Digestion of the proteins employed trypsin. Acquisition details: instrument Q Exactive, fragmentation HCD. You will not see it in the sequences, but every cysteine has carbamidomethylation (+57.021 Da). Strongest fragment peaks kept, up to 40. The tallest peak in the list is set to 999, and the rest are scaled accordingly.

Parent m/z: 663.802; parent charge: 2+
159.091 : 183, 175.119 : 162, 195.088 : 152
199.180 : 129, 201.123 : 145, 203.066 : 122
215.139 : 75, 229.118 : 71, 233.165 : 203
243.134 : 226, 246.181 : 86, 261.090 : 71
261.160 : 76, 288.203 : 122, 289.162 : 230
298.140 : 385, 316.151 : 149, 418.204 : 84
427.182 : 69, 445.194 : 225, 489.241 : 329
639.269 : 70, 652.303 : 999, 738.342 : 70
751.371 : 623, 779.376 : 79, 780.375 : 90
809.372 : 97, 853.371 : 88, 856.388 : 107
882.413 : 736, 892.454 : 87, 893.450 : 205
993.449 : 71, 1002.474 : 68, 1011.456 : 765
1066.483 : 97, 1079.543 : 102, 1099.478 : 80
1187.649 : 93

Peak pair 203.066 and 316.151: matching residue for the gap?
Spacing 113.085 -> leucine or isoleucine (L/I), residue mass 113.084.

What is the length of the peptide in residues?
11 amino acid residues.

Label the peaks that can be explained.
175.119: y1
201.123: internal SI
203.066: b2
215.139: internal IE-CO
243.134: internal IE
261.090: internal EM
289.162: y2
298.140: b3-H2O
316.151: b3
418.204: y3
427.182: b4-H2O
445.194: b4
489.241: y4
652.303: y5
751.371: y6
882.413: y7
993.449: y8-H2O
1011.456: y8

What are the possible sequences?
DSIEMVYAENR
Assignment confidence: near certain
Alternative assignments: none